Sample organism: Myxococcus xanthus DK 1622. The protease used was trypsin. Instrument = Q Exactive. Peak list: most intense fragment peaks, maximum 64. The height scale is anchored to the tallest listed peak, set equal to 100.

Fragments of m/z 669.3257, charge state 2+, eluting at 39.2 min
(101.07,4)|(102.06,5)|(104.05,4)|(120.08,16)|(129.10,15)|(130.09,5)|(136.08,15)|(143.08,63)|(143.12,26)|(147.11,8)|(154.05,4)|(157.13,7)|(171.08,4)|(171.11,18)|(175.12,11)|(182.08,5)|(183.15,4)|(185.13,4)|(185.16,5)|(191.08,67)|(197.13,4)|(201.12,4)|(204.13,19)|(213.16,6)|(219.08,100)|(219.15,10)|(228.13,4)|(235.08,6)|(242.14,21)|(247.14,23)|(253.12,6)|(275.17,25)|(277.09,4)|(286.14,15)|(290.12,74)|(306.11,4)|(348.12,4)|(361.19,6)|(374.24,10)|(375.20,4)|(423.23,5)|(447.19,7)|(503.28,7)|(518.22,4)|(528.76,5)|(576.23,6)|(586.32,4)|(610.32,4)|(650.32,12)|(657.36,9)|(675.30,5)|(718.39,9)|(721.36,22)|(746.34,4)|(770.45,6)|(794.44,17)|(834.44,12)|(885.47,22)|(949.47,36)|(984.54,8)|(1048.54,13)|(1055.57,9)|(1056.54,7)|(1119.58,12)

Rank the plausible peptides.
SMAVDLAM[Oxidation]EVAGK (near certain)

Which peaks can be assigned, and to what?
219.08 → b2
290.12 → b3
191.08 → a2
949.47 → y9
143.12 → int(AV-CO)
275.17 → y3
885.47 → y9-CH4SO
721.36 → y7
204.13 → y2
171.11 → int(AV)
129.10 → y1-H2O
286.14 → int(AVD)
1048.54 → y10
650.32 → y6
1119.58 → y11
834.44 → y8
374.24 → y4
1055.57 → y11-CH4SO
657.36 → y7-CH4SO
147.11 → y1
984.54 → y10-CH4SO
503.28 → y5
447.19 → int(DLAM[Oxidation])
157.13 → int(LA-CO)
770.45 → y8-CH4SO
102.06 → E immonium
130.09 → y1-NH3
104.05 → M immonium
586.32 → y6-CH4SO
228.13 → int(VAG)
277.09 → int(M[Oxidation]E)
348.12 → int(AM[Oxidation]E)
185.13 → int(LA)